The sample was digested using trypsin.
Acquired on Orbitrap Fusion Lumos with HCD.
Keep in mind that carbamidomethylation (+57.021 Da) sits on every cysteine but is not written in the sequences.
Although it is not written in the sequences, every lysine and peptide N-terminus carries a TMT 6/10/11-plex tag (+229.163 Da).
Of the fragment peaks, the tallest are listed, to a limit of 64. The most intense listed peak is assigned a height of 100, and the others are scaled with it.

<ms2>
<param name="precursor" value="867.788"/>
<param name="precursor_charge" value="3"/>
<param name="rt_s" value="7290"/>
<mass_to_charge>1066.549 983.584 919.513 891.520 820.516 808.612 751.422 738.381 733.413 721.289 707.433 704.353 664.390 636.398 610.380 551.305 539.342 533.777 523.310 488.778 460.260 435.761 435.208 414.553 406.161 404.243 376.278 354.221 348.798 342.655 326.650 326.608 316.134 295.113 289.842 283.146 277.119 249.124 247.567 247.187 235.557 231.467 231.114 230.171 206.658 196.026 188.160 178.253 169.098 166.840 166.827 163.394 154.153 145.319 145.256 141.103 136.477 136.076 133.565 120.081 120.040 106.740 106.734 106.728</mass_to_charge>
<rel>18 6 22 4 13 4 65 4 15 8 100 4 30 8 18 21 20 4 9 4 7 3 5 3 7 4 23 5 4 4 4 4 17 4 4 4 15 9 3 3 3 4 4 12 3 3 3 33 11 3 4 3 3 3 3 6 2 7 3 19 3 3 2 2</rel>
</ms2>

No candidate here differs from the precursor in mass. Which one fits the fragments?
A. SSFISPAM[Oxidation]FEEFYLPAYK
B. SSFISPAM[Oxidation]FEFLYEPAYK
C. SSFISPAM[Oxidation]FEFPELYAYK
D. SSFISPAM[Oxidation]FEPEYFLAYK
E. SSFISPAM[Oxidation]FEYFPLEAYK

Result: A, SSFISPAM[Oxidation]FEEFYLPAYK.

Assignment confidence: 99%
Peak annotations:
  707.433 y4
  751.422 b5
  664.390 b4
  376.278 y1
  919.513 b7
  551.305 b3
  539.342 y2
  120.081 F immonium
  610.380 y3
  1066.549 b8
  316.134 int(PAM[Oxidation])
  733.413 b5-H2O
  277.119 int(FE)
  820.516 y5
  230.171 intact tag
  169.098 int(PA)
  523.310 a3
  249.124 int(FE-CO)
  721.289 int(PAM[Oxidation]FEE)
  636.398 a4
  406.161 int(FEE)
  136.076 Y immonium
  141.103 int(PA-CO)
  983.584 y6
  354.221 y4²⁺
  295.113 int(M[Oxidation]F)
  891.520 a7